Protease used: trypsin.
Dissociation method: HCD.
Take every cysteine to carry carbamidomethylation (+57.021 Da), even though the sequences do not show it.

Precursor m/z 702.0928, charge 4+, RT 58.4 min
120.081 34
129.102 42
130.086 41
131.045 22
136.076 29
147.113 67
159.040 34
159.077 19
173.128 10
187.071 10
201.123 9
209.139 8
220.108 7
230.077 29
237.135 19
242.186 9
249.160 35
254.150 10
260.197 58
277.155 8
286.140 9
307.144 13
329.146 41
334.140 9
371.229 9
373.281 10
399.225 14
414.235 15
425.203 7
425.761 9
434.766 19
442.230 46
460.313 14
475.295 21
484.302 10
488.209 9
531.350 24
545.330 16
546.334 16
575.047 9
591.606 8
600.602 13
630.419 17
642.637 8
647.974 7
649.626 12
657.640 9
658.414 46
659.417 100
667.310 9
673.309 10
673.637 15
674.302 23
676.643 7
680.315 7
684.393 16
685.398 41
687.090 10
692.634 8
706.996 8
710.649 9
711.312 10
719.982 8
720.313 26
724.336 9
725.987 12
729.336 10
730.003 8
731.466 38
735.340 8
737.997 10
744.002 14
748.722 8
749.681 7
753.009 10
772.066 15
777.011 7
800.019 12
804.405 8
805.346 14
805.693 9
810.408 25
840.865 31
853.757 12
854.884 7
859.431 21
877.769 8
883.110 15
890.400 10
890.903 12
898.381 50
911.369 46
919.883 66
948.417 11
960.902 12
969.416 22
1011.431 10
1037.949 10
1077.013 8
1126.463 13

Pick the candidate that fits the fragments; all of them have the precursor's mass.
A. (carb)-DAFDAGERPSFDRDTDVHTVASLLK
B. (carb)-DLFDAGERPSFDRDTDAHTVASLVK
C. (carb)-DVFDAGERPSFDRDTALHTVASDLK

A

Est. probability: 99%
Peak labels: 147.113 (y1), 260.197 (y2), 373.281 (y3), 460.313 (y4), 531.350 (y5), 630.419 (y6), 731.466 (y7), 434.766 (y8 2+), 484.302 (y9 2+), 772.066 (y21 3+), 810.408 (y22 3+), 859.431 (y23 3+), 883.110 (y24 3+), 159.040 (b1), 230.077 (b2), 919.883 (b16 2+), 969.416 (b17 2+), 1037.949 (b18 2+), 725.987 (b19 3+), 129.102 (y1-H2O), 130.086 (y1-NH3), 242.186 (y2-H2O), 425.761 (y8-H2O 2+), 475.295 (y9-H2O 2+), 911.369 (b16-NH3 2+), 960.902 (b17-NH3 2+), 131.045 (a1), 334.140 (AFD internal), 371.229 (VASL internal), 488.209 (DRDT internal), 120.081 (Imm-F)